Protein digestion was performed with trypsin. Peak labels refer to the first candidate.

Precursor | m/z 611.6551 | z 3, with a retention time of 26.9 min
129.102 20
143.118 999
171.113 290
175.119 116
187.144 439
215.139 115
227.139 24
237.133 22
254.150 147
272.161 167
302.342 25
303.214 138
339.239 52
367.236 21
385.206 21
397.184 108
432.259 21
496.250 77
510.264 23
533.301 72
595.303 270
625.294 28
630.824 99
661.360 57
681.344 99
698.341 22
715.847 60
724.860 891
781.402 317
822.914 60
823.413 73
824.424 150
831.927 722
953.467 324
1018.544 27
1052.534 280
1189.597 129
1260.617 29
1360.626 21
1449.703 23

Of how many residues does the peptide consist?
Residue count: 16.

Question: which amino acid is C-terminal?
R, that is, arginine.

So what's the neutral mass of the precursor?
Applying (m/z − 1.00728) × 3 yields 1831.943 Da.

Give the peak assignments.
143.118 a2+, 171.113 b2+, 175.119 y1+, 187.144 internal-IT-CO, 215.139 internal-IT, 237.133 internal-HV, 254.150 b3-H2O+, 272.161 b3+, 303.214 y2+, 367.236 b4-H2O+, 397.184 internal-STAH, 432.259 y3+, 533.301 y4+, 595.303 y9++, 630.824 y10++, 661.360 y5+, 681.344 y11++, 715.847 y12-H2O++, 724.860 y12++, 781.402 y13++, 822.914 y14-H2O++, 823.413 y14-NH3++, 824.424 y6+, 831.927 y14++, 953.467 y7+, 1052.534 y8+, 1189.597 y9+

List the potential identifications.
1) GITISTAHVEYQTEKR (high)

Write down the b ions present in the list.
b2 and b3.